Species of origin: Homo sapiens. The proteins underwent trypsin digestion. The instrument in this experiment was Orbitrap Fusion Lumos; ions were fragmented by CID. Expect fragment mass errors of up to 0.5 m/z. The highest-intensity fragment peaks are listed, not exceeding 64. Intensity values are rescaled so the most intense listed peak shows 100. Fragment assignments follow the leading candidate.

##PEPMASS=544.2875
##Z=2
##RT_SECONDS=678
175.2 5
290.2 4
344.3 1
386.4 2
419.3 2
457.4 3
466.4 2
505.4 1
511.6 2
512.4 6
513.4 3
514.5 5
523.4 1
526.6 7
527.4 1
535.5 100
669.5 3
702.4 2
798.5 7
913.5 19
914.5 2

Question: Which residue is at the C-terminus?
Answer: Arginine (R).

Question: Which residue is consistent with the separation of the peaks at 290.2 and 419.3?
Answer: The residue matching the gap of 129.1 is glutamate (E), residue mass 129.0.

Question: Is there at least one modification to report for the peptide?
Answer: Yes. Modification(s): a TMT 6/10/11-plex tag on the N-terminus.

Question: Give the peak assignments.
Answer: 175.2 = y1, 290.2 = y2, 386.4 = b1, 419.3 = y3, 457.4 = b6²⁺, 512.4 = a3, 523.4 = b3-NH3, 535.5 = precursor-H2O²⁺, 669.5 = b4, 702.4 = y6, 798.5 = b5, 913.5 = b6, 914.5 = b6+i

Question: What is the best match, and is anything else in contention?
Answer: [TMT6plex]-RGPEEDR 95%